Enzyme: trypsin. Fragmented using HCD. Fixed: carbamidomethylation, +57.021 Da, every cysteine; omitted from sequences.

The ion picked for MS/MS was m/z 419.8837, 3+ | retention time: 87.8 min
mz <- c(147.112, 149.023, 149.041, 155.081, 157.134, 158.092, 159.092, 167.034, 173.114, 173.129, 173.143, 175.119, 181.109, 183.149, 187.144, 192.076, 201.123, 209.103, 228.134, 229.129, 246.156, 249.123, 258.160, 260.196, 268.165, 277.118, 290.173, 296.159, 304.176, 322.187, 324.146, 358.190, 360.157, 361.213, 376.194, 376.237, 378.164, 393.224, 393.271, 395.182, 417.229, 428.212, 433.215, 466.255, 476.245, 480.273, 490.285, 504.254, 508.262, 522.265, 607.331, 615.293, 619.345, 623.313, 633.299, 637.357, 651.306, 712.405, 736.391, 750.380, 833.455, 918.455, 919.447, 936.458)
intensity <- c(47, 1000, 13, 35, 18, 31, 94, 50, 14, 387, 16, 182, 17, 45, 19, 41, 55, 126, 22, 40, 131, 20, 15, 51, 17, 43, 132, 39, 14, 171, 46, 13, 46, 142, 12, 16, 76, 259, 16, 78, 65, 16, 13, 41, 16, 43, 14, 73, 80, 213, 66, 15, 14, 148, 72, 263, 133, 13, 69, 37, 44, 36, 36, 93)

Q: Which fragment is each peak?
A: 175.119 y1 | 246.156 y2 | 393.224 y3 | 522.265 y4 | 651.306 y5 | 750.380 y6 | 936.458 y7 | 322.187 b3 | 508.262 b4 | 607.331 b5 | 304.176 b5²⁺ | 736.391 b6 | 433.215 b7²⁺ | 158.092 y1-NH3 | 229.129 y2-NH3 | 376.194 y3-NH3 | 504.254 y4-H2O | 633.299 y5-H2O | 918.455 y7-H2O | 919.447 y7-NH3 | 157.134 a2 | 480.273 a4 | 395.182 AHW internal | 159.092 imm. W

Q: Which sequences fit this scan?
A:
* LAHWVEEFAR: 99%

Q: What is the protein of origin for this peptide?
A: Ppx/GppA phosphatase N-terminal domain-containing protein (B9G79_17935, A0A1Z3NCW8, Bdellovibrio bacteriovorus), residues 238 to 247.

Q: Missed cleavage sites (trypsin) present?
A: Zero.